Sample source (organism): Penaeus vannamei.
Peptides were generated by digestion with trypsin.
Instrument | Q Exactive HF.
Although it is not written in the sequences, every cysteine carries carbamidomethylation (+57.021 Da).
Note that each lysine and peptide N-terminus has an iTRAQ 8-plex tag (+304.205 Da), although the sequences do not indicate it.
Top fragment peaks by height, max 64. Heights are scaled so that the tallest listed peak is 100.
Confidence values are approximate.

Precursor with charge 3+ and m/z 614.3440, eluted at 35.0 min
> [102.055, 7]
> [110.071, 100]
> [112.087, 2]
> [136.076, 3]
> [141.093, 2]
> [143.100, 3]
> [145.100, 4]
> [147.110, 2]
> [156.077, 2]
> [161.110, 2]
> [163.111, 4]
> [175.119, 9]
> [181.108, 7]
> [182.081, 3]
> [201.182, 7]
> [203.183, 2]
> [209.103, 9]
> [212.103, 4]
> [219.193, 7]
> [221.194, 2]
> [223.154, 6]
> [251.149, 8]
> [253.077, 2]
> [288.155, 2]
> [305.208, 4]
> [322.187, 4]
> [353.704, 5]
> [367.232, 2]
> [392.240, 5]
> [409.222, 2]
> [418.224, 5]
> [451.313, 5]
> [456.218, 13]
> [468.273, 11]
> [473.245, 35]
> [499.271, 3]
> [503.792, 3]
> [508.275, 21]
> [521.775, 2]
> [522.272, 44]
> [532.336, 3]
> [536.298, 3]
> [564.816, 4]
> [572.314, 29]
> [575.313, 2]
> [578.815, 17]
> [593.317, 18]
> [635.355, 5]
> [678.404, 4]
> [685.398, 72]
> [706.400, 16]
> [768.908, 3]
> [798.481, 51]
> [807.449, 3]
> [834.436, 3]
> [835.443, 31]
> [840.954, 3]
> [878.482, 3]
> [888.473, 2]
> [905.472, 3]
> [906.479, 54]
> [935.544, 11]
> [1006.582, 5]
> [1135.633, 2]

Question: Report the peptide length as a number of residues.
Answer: 15 residues.

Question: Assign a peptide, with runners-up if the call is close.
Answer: SGSGLEAHLIVPNSR
Est. probability: 99%

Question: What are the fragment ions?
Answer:
102.055: immonium E
110.071: immonium H
112.087: immonium R-NH3
175.119: y1
181.108: int AH-CO
209.103: int AH
212.103: int PN
223.154: int HL-CO
251.149: int HL
322.187: int AHL
392.240: b1
456.218: y4-NH3
468.273: y8++
473.245: y4
503.792: y9++
522.272: b8++
536.298: b3
572.314: y5
575.313: b4-H2O
578.815: b9++
593.317: b4
635.355: b10++
678.404: a5
685.398: y6
706.400: b5
798.481: y7
807.449: a6
835.443: b6
878.482: a7
888.473: b7-H2O
906.479: b7
935.544: y8
1006.582: y9

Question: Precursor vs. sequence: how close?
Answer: Referenced to the computed m/z of 614.3443, the error is -0.4 ppm.

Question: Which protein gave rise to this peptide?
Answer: Beta-1,3-glucan-binding protein (P81182), residues 358 to 372.

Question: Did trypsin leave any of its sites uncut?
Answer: Missed sites: 0.